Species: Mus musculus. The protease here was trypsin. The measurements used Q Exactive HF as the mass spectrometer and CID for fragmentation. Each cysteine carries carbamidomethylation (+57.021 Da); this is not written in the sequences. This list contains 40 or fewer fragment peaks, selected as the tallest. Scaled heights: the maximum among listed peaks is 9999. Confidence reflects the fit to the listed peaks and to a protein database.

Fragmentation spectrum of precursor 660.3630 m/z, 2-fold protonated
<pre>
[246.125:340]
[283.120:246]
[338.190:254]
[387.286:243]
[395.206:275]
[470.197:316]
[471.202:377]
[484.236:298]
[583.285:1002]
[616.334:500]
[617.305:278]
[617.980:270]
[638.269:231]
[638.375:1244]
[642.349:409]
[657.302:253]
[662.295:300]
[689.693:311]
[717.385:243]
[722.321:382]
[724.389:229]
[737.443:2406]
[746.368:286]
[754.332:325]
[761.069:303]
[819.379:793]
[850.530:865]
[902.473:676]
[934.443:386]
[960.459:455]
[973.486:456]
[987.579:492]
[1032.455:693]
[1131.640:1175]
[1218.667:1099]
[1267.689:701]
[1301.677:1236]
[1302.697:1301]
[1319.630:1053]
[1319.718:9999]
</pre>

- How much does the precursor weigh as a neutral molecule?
  (m/z − 1.00728) × 2 = 1318.711 Da.

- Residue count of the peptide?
  It contains 12 residues.

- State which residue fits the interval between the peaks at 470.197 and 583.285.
  Here the gap is 113.088, a match for leucine or isoleucine (L/I) with its residue mass of 113.084.

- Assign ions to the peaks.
  395.21: int. GSHI; 470.20: b5+; 583.29: b6+; 638.38: y5+; 737.44: y6+; 850.53: y7+; 987.58: y8+; 1131.64: y10+; 1218.67: y11+; 1319.72: prec+

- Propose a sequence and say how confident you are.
  1. TSGSHIVNHLVR (0.99)

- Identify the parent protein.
  Regulator of nonsense transcripts 1 (Upf1, Q9EPU0), residues 146 to 157.

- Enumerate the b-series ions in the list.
  b5 and b6.

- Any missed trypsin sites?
  There are none.